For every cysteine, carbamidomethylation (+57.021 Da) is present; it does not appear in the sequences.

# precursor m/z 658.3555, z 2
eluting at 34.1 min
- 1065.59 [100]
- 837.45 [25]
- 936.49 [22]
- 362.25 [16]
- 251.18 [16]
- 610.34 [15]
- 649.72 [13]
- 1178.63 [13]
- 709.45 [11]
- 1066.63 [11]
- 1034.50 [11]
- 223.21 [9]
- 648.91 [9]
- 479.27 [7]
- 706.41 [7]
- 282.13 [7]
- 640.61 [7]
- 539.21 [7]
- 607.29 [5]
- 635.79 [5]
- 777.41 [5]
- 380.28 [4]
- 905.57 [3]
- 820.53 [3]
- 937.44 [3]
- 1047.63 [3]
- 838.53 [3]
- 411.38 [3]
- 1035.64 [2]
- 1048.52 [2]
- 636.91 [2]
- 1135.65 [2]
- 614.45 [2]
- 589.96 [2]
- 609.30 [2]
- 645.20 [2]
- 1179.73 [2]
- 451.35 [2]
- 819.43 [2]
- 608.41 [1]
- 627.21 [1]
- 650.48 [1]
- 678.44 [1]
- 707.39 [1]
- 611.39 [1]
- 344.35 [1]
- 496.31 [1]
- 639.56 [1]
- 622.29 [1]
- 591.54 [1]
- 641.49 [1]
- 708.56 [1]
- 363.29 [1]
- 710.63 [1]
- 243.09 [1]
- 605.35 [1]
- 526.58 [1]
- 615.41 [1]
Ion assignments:
y2: 282.13
y3: 411.38
y4: 539.21
y5: 610.34
y6: 709.45
y7: 837.45
y8: 936.49
y9: 1065.59
y10: 1178.63
b2: 251.18
b3: 380.28
b4: 479.27
b5: 607.29
b6: 706.41
b7: 777.41
b8: 905.57
b9: 1034.50
b10: 1135.65
y7-NH3: 820.53
y9-H2O: 1047.63
b3-H2O: 362.25
a2: 223.21
b3-H2O isotope: 363.29
b5 isotope: 608.41
y5 isotope: 611.39
b6 isotope: 707.39
y6 isotope: 710.63
y7 isotope: 838.53
y8 isotope: 937.44
b9 isotope: 1035.64
y9 isotope: 1066.63
y10 isotope: 1179.73
Sequences that fit:
1) HIEVQVAQETR(+6) (confidence 0.99)
Molecular formula: C49[13C]6H92N18O19 | Theoretical neutral mass: 1314.6987 Da | Matched intensity: 83% | Cleavages seen: 10 of 10 | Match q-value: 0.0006 | Protein's organism: Mus musculus | Observed mass: 1314.696 Da | Stretches of unproven order: none

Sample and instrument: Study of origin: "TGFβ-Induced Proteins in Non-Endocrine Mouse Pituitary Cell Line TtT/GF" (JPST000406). Taxonomy: Mus musculus. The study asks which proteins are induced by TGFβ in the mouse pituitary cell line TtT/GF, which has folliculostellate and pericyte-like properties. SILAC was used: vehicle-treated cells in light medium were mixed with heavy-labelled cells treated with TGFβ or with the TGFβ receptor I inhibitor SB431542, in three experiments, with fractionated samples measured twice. Recorded for this sample: strain: TtT/GF; material: cultured cells; silac mix: vehicle (light) and TGFβ (heavy); fraction: fraction 7. The digest was prepared with trypsin. These spectra were measured on LTQ Orbitrap. MS2 resolution: low (0.5 m/z tolerance).